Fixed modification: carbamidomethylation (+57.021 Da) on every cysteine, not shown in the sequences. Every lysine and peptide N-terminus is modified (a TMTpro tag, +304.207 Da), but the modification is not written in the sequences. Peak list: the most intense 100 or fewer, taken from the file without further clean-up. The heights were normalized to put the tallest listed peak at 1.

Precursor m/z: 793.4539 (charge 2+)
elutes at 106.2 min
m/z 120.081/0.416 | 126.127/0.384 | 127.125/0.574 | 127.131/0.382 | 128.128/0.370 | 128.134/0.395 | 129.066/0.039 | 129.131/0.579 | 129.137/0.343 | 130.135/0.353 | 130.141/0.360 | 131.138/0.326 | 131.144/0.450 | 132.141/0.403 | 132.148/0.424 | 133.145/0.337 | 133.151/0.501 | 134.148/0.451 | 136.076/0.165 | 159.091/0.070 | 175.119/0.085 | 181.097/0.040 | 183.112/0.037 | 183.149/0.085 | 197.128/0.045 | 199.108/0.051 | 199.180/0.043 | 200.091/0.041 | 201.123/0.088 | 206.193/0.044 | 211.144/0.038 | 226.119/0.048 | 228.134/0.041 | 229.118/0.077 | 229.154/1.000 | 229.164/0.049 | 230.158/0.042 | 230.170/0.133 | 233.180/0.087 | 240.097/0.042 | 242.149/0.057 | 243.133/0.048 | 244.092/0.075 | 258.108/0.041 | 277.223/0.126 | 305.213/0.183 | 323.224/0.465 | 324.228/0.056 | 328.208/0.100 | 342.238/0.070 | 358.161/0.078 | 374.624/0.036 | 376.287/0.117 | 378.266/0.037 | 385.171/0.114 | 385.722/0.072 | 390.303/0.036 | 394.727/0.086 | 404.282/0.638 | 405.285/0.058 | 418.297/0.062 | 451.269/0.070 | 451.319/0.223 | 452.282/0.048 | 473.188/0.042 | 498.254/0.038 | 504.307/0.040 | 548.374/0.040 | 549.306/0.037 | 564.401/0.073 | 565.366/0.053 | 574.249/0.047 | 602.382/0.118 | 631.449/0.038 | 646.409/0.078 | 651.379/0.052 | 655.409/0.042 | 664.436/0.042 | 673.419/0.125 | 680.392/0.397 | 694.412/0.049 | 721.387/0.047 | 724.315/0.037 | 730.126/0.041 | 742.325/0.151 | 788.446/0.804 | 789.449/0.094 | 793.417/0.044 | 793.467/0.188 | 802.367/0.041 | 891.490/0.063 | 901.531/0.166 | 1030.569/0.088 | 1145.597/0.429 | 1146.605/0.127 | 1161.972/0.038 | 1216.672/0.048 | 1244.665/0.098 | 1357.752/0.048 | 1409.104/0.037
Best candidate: VPTADLEDVLPL - 99%
Modifications: only the fixed ones
Formula: C66[13C]7H121N13[15N]2O23
Monoisotopic mass: 1584.8935 Da
Mass error: -0.2 ppm
Bond coverage: 9 of 11
Protein: Vitamin D-binding protein (GC, P02774)
Taxon: Homo sapiens
Observed mass: 1584.893 Da
Peptide ends: one end was not made by the enzyme
Peak labels: tag reporter at 126.127 | tag reporter at 127.125 | tag reporter at 127.131 | tag reporter at 128.128 | tag reporter at 128.134 | tag reporter at 129.131 | tag reporter at 129.137 | tag reporter at 130.135 | tag reporter at 130.141 | tag reporter at 131.138 | tag reporter at 131.144 | tag reporter at 132.141 | tag reporter at 132.148 | tag reporter at 133.145 | tag reporter at 133.151 | tag reporter at 134.148 | y(2)-H2O at 211.144 | y(2) at 229.154 | y(2) 13C at 230.158 | tag ion at 305.213 | y(3)-H2O at 324.228 | y(3) at 342.238 | internal DLE at 358.161 | a(1) at 376.287 | internal PTAD at 385.171 | b(1) at 404.282 | b(1) 13C at 405.285 | internal DLED at 473.188 | internal PTADL at 498.254 | b(3) at 602.382 | b(4)-H2O at 655.409 | b(4) at 673.419 | b(5) at 788.446 | b(5) 13C at 789.449 | b(6) at 901.531 | b(7) at 1030.569 | b(8) at 1145.597 | b(8) 13C at 1146.605 | a(9) at 1216.672 | b(9) at 1244.665 | b(10) at 1357.752

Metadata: Biological source: Homo sapiens. Proteolytic enzyme: trypsin. Mass spectrometer: Orbitrap Exploris 480. Fragmentation method: HCD.